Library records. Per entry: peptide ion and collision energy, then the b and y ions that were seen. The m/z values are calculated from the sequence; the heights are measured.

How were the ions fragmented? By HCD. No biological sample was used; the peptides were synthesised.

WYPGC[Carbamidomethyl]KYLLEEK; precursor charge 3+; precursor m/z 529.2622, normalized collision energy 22
276.155 3 y2
350.150 14 b2
518.282 2 y4
570.292 2 y9^2
618.818 100 y10^2
700.350 6 y11^2

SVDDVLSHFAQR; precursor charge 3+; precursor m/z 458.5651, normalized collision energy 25
175.119 1 y1
187.108 15 b2
302.135 3 b3
329.675 2 y5^2
373.191 5 y6^2
374.215 3 y3
429.733 8 y7^2
479.267 9 y8^2
521.283 5 y4
536.780 10 y9^2
594.294 100 y10^2
643.828 3 y11^2
658.342 5 y5
745.374 11 y6
858.458 4 y7

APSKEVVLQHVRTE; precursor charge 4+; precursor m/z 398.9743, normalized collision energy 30
148.060 4 y1
169.097 8 b2
321.172 46 y5^2
327.854 2 y8^3
385.201 13 y6^2
405.209 47 y3
441.743 63 y7^2
446.589 9 y11^3
475.600 39 y12^3
491.277 55 y8^2
504.278 76 y4
507.951 85 y13^3
540.812 28 y9^2
605.333 39 y10^2
612.335 5 b6
641.337 100 y5
669.380 25 y11^2
711.404 3 b7
712.896 41 y12^2
769.395 49 y6
882.479 33 y7
981.548 16 y8
1080.616 7 y9
1209.659 5 y10

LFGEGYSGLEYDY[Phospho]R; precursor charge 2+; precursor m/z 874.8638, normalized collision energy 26
175.119 8 y1
261.160 33 b2
318.181 21 b3
418.149 34 y2
447.224 9 b4
533.176 20 y3
667.309 8 b6
696.239 31 y4
744.788 44 y12^2
818.322 35 y13^2
825.281 28 y5
938.366 17 y6
995.387 67 y7
1053.489 6 b10
1082.419 100 y8
1245.482 26 y9
1302.504 67 y10
1488.568 42 y12

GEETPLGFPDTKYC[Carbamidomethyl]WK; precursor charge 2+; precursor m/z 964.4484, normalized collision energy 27
147.113 2 y1
187.071 15 b2
316.114 12 b3
333.192 7 y2
417.162 15 b4
493.223 7 y3
514.214 2 b5
549.258 2 y8^2
627.298 7 b6
651.303 7 y10^2
656.286 10 y4
684.320 5 b7
707.845 2 y11^2
756.371 100 y12^2
784.381 2 y5
806.895 22 y13^2
831.388 17 b8
871.416 7 y14^2
885.429 12 y6
1000.456 2 y7
1097.508 78 y8
1244.577 17 y9
1301.598 34 y10
1414.682 7 y11
1511.735 46 y12
1595.705 5 b14